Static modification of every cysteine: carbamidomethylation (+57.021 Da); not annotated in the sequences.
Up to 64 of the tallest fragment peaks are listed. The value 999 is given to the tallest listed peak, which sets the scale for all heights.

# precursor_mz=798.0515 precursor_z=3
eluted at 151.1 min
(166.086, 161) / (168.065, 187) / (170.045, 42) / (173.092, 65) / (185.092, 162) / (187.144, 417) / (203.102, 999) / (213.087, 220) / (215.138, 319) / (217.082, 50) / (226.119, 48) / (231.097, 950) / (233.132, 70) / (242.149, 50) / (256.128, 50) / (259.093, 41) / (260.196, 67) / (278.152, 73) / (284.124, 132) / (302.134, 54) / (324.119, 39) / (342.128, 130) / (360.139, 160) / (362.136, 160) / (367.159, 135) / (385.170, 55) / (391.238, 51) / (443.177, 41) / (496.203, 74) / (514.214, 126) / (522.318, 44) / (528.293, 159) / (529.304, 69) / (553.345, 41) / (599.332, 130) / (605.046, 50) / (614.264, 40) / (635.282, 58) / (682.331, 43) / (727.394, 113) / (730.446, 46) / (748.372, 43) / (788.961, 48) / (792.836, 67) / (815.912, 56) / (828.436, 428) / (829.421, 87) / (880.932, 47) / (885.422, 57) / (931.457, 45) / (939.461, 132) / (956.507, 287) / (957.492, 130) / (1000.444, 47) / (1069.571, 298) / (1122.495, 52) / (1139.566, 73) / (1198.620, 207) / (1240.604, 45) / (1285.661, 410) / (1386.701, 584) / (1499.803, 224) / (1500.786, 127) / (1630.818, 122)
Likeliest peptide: TEETATEMLTSELQTQAHMIK
Probability: 99%
Monoisotopic mass: 2391.1298 Da
Explained intensity: 77%
Bonds covered: 15 of 20
Assigned peaks: 203.10 = a2, 231.10 = b2, 1386.70 = y12, 828.44 = y7, 187.14 = LT-CO internal, 1285.66 = y11, 215.14 = LT internal, 1069.57 = y9, 956.51 = y8, 1499.80 = y13, 213.09 = b2-H2O, 1198.62 = y10, 362.14 = TEM internal, 360.14 = b3, 528.29 = y4, 284.12 = ETA-H2O internal, 939.46 = y8-NH3, 599.33 = y5, 957.49 = y17-H2O^2, 342.13 = b3-H2O, 514.21 = b5-H2O, 1630.82 = y14, 727.39 = y6, 260.20 = y2, 173.09 = TA internal, 815.91 = y14^2, 302.13 = ETA internal, 391.24 = y3, 242.15 = LQ internal, 217.08 = SE internal, 443.18 = b4-H2O, 259.09 = EE internal

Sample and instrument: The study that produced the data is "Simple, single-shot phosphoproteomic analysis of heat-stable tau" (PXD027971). The study covers Macaca mulatta and Rattus norvegicus. The protease used was trypsin. Recorded on Q Exactive.